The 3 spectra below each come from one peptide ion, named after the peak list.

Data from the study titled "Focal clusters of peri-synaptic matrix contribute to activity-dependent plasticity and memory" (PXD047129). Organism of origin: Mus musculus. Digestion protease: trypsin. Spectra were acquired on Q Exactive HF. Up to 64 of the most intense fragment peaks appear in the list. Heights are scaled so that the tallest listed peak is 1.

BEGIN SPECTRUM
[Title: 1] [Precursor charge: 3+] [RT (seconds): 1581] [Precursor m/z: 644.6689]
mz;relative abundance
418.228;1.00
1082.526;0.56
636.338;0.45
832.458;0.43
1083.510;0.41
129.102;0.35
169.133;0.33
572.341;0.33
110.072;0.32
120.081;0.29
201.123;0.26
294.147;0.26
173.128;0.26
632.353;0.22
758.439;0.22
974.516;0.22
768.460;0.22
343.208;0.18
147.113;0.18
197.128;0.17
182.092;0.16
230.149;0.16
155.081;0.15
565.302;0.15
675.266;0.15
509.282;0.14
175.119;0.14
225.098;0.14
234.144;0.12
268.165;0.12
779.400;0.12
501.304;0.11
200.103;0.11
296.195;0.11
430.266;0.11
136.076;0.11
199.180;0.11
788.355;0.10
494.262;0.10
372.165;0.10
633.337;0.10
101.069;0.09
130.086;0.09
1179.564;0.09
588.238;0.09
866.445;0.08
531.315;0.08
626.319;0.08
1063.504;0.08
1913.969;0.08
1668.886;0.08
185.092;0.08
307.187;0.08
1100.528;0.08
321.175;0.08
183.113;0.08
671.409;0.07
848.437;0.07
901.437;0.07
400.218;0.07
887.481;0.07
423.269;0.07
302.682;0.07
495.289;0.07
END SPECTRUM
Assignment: QAILSHFSTDPVAASIM[+15.9949]K - 90%
Formula: C85H138N22O27S
Bond coverage: 7 of 17
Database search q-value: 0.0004
Protein match: UBX domain-containing protein 6 (Ubxn6, Q99PL6)
Organism: Mus musculus
Peak labels: a1 at 101.069, immonium H at 110.072, immonium F at 120.081, y1-H2O at 129.102, y1-NH3 at 130.086, y1 at 147.113, b2-H2O at 182.092, b2 at 200.103, y2-CH4SO at 230.149, int. PVA at 268.165, y2 at 294.147, int. SHF at 372.165, y4-CH4SO at 430.266, y4 at 494.262, b5-H2O at 495.289, y5-CH4SO at 501.304, y5 at 565.302, y6-CH4SO at 572.341, b6-H2O at 632.353, b6-NH3 at 633.337, y6 at 636.338, y7-CH4SO at 671.409, y8-CH4SO at 768.460, y8 at 832.458, b8-H2O at 866.445, b10-H2O at 1082.526, b10-NH3 at 1083.510, b10 at 1100.528, b11-H2O at 1179.564, y16-CH4SO at 1668.886
Probable co-eluting peptide: LSLSEGGLIPSSK [z=2] - b2 at 201.123, y2 at 234.144, y3 at 321.175, y4 at 418.228, y5 at 531.315, y8 at 758.439, y9 at 887.481, y10 at 974.516

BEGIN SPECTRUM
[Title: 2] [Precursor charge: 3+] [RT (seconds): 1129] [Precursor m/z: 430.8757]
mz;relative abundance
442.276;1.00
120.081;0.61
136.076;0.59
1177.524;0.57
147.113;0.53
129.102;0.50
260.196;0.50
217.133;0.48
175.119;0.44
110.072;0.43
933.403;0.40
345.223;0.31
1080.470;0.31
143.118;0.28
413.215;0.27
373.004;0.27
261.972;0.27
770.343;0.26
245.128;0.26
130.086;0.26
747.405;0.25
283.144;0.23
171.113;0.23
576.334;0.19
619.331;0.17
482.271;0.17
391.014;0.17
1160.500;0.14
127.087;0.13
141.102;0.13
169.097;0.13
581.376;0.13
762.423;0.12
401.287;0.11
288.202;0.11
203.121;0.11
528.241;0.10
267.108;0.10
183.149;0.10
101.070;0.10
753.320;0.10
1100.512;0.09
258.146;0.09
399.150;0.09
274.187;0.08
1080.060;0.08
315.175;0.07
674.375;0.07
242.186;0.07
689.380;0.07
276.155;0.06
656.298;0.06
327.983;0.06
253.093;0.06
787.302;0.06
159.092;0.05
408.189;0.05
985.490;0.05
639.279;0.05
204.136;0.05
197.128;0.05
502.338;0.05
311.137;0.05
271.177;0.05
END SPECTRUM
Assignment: LPFYNQDHEK - 99%
Formula: C59H83N15O18
Bond coverage: 9 of 9
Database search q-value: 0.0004
Peak labels: immonium Q at 101.070, immonium H at 110.072, immonium F at 120.081, y1-H2O at 129.102, y1-NH3 at 130.086, immonium Y at 136.076, y1 at 147.113, a2 at 183.149, y2-H2O at 258.146, y2 at 276.155, int. PFY at 408.189, y3 at 413.215, y4 at 528.241, y5-NH3 at 639.279, y5 at 656.298, y6-NH3 at 753.320, y6 at 770.343, y7 at 933.403, y8 at 1080.470, y9-NH3 at 1160.500, y9 at 1177.524
Probable co-eluting peptide: RVPEHTPADDPTLLR [z=4] - y1 at 175.119, y2 at 288.202, y3 at 401.287, b4 at 482.271, y4 at 502.338, b5 at 619.331

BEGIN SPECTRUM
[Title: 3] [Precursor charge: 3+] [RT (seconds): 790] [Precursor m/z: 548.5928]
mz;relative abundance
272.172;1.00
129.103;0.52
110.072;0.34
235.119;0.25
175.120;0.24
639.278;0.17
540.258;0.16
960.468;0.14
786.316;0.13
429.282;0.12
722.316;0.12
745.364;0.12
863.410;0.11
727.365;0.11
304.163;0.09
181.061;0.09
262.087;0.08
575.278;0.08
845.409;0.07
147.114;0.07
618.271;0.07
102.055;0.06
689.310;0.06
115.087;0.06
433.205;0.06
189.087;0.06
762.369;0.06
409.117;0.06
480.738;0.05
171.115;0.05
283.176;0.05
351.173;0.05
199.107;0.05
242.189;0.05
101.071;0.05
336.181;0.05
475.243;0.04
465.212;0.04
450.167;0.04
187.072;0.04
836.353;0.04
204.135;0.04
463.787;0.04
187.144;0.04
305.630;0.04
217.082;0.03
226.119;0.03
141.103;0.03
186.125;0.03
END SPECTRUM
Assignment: LKSEGETIM[+15.9949]SSNM[+15.9949]GK - 90%
Formula: C65H114N18O27S2
Bond coverage: 8 of 14
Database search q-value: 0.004
Protein match: Coatomer subunit delta (Arcn1, Q5XJY5)
Organism: Mus musculus
Peak labels: immonium E at 102.055, y1-H2O at 129.103, y1 at 147.114, y2-H2O at 186.125, y2 at 204.135, b2 at 242.189, y3 at 351.173, y4 at 465.212, y6-CH4SO at 575.278, y6 at 639.278, y7-CH4SO at 722.316, b7-H2O at 727.365, b7 at 745.364, y7 at 786.316
Probable co-eluting peptide: HPTITDEER [z=2] - y1 at 175.120, b2 at 235.119, y2 at 304.163, y3 at 433.205, y6 at 762.369, y7 at 863.410, y8 at 960.468